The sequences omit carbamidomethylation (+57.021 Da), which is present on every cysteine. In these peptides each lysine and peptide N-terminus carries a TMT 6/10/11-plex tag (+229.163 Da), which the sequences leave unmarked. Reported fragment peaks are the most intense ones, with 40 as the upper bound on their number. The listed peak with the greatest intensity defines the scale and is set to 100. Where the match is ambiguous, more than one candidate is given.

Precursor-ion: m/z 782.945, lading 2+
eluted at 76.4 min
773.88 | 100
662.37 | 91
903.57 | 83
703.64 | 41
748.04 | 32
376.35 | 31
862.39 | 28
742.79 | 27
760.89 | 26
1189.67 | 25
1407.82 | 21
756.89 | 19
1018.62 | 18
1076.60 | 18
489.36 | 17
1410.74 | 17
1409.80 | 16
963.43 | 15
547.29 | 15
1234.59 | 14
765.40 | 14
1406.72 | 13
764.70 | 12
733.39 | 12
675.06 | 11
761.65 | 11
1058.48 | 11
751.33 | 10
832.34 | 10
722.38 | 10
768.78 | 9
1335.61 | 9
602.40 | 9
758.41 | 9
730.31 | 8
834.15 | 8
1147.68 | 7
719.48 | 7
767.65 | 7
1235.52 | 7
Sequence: TSEDAETLLK
Est. probability: 99%
Other candidates: none in contention
Molecular formula: C62[13C]8H119N13[15N]2O24; Share of listed intensity explained: 64%; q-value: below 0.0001; From protein: Protein FAM184B (Fam184b, Q0KK56); Residues: 94-103; Species: Mus musculus; Neutral mass: 1563.875 Da; Residues whose order the peaks leave open: none
Peak annotations:
376.35 → y1
489.36 → y2
602.40 → y3
703.64 → y4
903.57 → y6
1018.62 → y7
1147.68 → y8
1234.59 → y9
547.29 → b3
662.37 → b4
733.39 → b5
862.39 → b6
963.43 → b7
1076.60 → b8
1189.67 → b9
1058.48 → b8-H2O
773.88 → precursor-H2O++
1235.52 → y9 13C

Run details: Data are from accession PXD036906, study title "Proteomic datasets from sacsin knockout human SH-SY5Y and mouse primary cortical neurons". The analysed material came from Mus musculus. The proteins had been digested by trypsin. Peptide fragmentation: CID. Fragment m/z values are accurate only to about 0.5.